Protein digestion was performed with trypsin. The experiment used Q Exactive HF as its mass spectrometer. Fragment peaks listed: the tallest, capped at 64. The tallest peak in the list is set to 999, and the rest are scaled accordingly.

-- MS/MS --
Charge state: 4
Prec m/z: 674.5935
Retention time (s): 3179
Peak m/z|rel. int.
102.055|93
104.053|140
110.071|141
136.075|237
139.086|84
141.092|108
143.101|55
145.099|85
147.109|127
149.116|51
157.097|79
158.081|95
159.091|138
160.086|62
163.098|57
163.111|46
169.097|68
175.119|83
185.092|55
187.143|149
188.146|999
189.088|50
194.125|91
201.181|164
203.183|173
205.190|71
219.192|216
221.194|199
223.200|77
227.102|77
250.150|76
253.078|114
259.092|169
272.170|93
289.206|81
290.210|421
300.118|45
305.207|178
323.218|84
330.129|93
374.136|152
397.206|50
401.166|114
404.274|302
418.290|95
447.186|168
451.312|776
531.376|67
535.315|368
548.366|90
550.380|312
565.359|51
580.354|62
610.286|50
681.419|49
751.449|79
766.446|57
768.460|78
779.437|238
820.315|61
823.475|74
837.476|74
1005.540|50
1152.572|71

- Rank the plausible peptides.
  [+304.2054]-VMPFPEM[+15.9949]PSFDVTESMVK[+304.2054] - probable; or [+304.2054]-VMPFPEMP[+15.9949]SFDVTESMVK[+304.2054] - unlikely; or [+304.2054]-VMPFP[+15.9949]EMPSFDVTESMVK[+304.2054] - unlikely

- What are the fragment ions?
  451.31 y1, 550.38 y2, 681.42 y3, 768.46 y4, 404.27 b1, 535.32 b2, 779.44 b4, 1005.54 b6, 1152.57 b7, 374.14 internal PEM[+15.9949], 447.19 internal ESMV, 102.06 imm(E), 104.05 imm(M), 305.21 tag ion

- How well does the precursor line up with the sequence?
  m/z calculated: 674.5965. Resulting error: -4.4 ppm.

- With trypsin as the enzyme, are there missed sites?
  It has none.